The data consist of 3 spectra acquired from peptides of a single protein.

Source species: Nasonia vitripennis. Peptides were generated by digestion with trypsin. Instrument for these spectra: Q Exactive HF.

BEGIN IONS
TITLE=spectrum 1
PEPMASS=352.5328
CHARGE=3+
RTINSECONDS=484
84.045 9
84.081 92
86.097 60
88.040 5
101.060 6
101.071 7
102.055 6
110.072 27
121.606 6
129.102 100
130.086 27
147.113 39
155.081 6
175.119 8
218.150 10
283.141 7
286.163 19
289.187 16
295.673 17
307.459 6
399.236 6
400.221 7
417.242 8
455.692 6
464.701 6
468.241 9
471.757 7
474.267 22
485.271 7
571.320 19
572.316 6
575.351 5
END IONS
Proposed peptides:
  LKENPGQAAK [firm]
Marked peaks:
129.102 y1-H2O
84.081 K-NH3 immonium
86.097 L/I immonium
147.113 y1
130.086 y1-NH3
474.267 y5
571.320 y6
286.163 y6++
289.187 y3
218.150 y2
468.241 b4-NH3
84.045 E-H2O immonium
417.242 y4
471.757 y9++
485.271 b4
101.071 Q immonium
283.141 int PGQ
400.221 y4-NH3
155.081 int PG
399.236 y4-H2O
102.055 E immonium

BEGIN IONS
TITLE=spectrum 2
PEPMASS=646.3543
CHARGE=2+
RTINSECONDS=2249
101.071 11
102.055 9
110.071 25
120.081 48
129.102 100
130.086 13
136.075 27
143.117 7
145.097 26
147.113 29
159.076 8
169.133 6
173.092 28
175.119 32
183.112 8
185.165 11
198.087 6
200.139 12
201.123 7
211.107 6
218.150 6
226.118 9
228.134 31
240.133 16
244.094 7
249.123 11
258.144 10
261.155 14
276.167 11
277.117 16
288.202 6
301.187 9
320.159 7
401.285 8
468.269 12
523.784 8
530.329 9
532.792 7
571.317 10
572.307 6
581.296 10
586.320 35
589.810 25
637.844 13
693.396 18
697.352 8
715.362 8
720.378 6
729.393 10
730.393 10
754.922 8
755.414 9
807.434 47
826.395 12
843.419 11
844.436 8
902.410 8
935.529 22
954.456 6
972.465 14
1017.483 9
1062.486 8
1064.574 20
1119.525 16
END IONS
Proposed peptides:
  LNEKNYELLR [firm]
Marked peaks:
807.434 y6
175.119 y1
228.134 b2
136.075 Y immonium
589.810 y9++
935.529 y7
1064.574 y8
693.396 y5
637.844 prec-NH3++
200.139 a2
468.269 y7++
530.329 y4
102.055 E immonium
401.285 y3
523.784 y8-H2O++
532.792 y8++
211.107 b2-NH3
288.202 y2
Probably co-isolated: TAFEQEPDLNK (2+, m/z 646.31): y1 147.113, b2 173.092, y2 261.155, b3 320.159, y5 586.320, y6 715.362, y7 843.419, y8 972.465, y9 1119.525

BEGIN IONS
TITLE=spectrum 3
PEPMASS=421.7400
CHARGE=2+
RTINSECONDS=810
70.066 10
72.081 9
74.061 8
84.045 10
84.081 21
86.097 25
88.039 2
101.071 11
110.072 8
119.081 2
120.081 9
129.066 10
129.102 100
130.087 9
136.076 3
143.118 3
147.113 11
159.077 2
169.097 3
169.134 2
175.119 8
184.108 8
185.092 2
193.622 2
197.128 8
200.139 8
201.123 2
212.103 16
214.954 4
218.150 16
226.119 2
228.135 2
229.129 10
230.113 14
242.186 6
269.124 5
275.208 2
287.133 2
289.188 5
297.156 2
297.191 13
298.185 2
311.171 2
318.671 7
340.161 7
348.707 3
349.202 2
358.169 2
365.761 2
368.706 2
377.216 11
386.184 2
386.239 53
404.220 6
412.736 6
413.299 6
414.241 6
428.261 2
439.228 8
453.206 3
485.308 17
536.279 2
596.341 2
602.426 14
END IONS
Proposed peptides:
  AGTQVPAKA [firm]
Marked peaks:
386.239 y4
84.081 K-NH3 immonium
485.308 y5
212.103 b3-H2O
218.150 y2
230.113 b3
297.191 int PAK
101.071 a2
377.216 b8++
70.066 P immonium
129.066 b2
84.045 Q-NH3 immonium
72.081 V immonium
74.061 T immonium
439.228 b5-H2O
200.139 y2-H2O
340.161 b4-H2O
412.736 prec-H2O++
269.124 int GTQ-H2O
289.188 y3
348.707 y7-H2O++
201.123 y2-NH3
358.169 b4
596.341 y6-NH3
536.279 b6-H2O
368.706 b8-NH3++
193.622 y4++
287.133 int GTQ

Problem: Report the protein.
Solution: ATPase V1 complex subunit H C-terminal domain-containing protein (100121857, A0A7M7HED7).

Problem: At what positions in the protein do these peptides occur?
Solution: LKENPGQAAK (74-83), LNEKNYELLR (419-428), AGTQVPAKA (522-530).

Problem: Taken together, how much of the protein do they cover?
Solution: The coverage comes to 29 of 530 residues, or 5%.